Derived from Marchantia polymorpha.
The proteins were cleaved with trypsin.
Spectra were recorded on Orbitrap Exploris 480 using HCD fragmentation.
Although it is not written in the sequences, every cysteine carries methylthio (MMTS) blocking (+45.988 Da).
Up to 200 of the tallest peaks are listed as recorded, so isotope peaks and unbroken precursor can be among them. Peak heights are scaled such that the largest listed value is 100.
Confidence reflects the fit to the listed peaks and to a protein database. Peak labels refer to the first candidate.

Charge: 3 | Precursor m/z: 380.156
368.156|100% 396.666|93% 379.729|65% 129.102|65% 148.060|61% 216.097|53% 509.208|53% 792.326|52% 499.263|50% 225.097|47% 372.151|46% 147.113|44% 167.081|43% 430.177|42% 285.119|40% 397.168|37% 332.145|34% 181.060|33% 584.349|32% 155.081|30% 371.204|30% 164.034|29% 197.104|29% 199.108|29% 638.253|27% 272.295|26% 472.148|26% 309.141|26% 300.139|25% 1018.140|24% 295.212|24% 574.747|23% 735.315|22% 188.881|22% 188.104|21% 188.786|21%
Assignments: 148.060 is y1 | 285.119 is y2 | 372.151 is y3 | 509.208 is y4 | 638.253 is y5 | 368.156 is y6 2+ | 792.326 is y7 | 396.666 is y7 2+ | 216.097 is b2 | 188.104 is a2 | 155.081 is internal GP | 197.104 is internal HS-CO | 225.097 is internal HS | 397.168 is y7 2+ isotope
Putative peptide: SQMGPEHSHE
Confidence: 0.99
Next best: n/a
Modifications: none | Backbone bonds with an ion: 8 of 9 | Neutral mass: 1137.446 Da | Order not fixed by the main ion series: S1-Q2